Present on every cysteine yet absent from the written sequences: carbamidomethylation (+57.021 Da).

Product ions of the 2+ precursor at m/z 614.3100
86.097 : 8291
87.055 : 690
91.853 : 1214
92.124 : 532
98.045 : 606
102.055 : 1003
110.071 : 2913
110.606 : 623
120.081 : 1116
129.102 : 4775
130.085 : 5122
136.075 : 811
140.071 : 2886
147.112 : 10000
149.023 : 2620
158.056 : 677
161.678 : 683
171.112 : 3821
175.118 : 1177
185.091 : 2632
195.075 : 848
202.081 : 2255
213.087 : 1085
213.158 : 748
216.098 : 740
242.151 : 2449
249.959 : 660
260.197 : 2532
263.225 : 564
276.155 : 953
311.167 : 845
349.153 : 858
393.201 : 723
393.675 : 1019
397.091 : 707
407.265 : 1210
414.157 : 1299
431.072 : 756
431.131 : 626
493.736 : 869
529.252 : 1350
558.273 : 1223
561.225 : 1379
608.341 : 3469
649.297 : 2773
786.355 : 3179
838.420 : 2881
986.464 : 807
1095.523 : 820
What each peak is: 147.112: y1 +K; 276.155: y2 +E; 649.297: y5 +NQM; 786.355: y6 +H; 393.675: y6 2+; 986.464: y8 +SL; 493.736: y8 2+; 529.252: y9 2+ +A; 171.112: b2 +LG; 242.151: b3 +A; 129.102: y1-H2O; 130.085: y1-NH3; 311.167: b4-H2O; 216.098: GAS internal; 86.097: imm. L/I; 87.055: imm. N; 102.055: imm. E; 110.071: imm. H
Peptide: LGASLHNQMEK
P(correct): 99%
Modified residues: none; Formula: C51H86N16O17S; Precursor error: -1.9 ppm; Protein: Nuclear protein STH1/NPS1 (STH1, P32597); Position in protein: 354-364; Residues the ladder does not order: L1-G2, S4-L5, N7-M9

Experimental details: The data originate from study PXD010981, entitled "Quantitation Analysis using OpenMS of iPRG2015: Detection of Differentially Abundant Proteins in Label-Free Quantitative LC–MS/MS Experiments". The material is from Saccharomyces cerevisiae. Sample conditions: strain: S288c (ATCC 204508); material: tryptic digest of whole cells with spiked-in protein digests; spike-in mixture: sample 1. For digestion, trypsin was used. Fragment spectra were generated by HCD and measured on Q Exactive.